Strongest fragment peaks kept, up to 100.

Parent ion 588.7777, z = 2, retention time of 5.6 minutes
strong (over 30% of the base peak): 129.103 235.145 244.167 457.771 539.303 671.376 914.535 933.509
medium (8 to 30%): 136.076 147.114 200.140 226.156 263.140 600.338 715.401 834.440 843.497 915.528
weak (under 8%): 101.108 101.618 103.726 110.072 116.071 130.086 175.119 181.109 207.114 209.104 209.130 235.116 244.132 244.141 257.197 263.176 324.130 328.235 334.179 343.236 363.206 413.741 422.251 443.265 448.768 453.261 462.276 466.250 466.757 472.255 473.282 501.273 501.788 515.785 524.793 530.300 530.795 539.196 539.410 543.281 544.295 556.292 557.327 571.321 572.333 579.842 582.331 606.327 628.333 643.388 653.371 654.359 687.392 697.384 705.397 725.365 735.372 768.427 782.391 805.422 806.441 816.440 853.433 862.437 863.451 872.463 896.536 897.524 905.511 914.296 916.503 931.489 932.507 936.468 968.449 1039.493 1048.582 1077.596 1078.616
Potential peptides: {"HADAGYTSAQR": "90%"}
Modifications: none
Precursor error: +7.6 ppm
Matched intensity: 8%
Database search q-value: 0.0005
Protein: Urocanate hydratase (DEACI_0868, A0A8S0XAP9)
Protein's organism: Acididesulfobacillus acetoxydans
Order taken from the database: Y6-Q10
Assignments:
mz,ion
136.08,Y immonium
968.45,y9
110.07,H immonium
209.10,b2
1039.49,y10
181.11,a2
853.43,y8
324.13,b3
175.12,y1
544.30,y5-H2O
725.37,y6
782.39,y7
Likely interfering peptide: VYAKKDEVPK/2 at m/z 588.84, with y1 147.11, y2 244.17, b2 263.14, b3 334.18, y3 343.24, b4 462.28, b6 705.40, y6 715.40, b7 834.44, y7 843.50, y8 914.54, b8 933.51, y9 1077.60

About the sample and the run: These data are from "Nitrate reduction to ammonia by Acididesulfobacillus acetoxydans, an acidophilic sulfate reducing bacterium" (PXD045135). The material is from Acididesulfobacillus acetoxydans. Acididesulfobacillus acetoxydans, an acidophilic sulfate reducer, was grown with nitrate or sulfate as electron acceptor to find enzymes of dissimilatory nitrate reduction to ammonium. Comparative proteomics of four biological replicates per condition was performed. Conditions of this sample: strain: DSM 29876; material: cells; medium: anoxic basal medium with glycerol and yeast extract; time: mid-exponential phase; treatment: sulfate as electron acceptor (20 mM sulfate). Protease for the digest: trypsin. Recorded with HCD fragmentation (instrument: Orbitrap Exploris 480).